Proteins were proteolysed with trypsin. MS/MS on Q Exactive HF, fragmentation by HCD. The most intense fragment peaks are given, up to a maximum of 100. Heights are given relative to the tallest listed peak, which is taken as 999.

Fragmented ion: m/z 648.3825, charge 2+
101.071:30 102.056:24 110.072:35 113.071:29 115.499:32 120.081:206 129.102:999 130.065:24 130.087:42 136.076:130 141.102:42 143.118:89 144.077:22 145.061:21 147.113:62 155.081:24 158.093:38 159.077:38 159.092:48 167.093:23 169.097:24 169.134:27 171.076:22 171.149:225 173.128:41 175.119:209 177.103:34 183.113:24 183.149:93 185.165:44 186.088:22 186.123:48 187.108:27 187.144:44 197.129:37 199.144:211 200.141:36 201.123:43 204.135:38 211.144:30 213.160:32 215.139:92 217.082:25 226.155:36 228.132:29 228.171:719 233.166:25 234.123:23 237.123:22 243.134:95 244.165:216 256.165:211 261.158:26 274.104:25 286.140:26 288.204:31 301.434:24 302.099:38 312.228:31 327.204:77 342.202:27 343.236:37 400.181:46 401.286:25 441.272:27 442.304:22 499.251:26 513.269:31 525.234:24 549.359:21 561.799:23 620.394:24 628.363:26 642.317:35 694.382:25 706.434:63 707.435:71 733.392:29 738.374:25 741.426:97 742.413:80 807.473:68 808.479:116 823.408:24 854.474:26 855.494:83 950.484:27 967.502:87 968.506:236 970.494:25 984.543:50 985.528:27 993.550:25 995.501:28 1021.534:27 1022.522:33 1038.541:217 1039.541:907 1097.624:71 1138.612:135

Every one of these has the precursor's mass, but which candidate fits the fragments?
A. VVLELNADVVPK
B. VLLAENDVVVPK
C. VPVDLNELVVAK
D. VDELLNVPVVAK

Candidate A: VVLELNADVVPK.

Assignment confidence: confident
Annotated peaks: 147.113 -> y1; 244.165 -> y2; 343.236 -> y3; 442.304 -> y4; 628.363 -> y6; 742.413 -> y7; 855.494 -> y8; 984.543 -> y9; 1097.624 -> y10; 199.144 -> b2; 312.228 -> b3; 441.272 -> b4; 854.474 -> b8; 129.102 -> y1-H2O; 130.087 -> y1-NH3; 226.155 -> y2-H2O; 967.502 -> y9-NH3; 171.149 -> a2; 102.056 -> Imm-E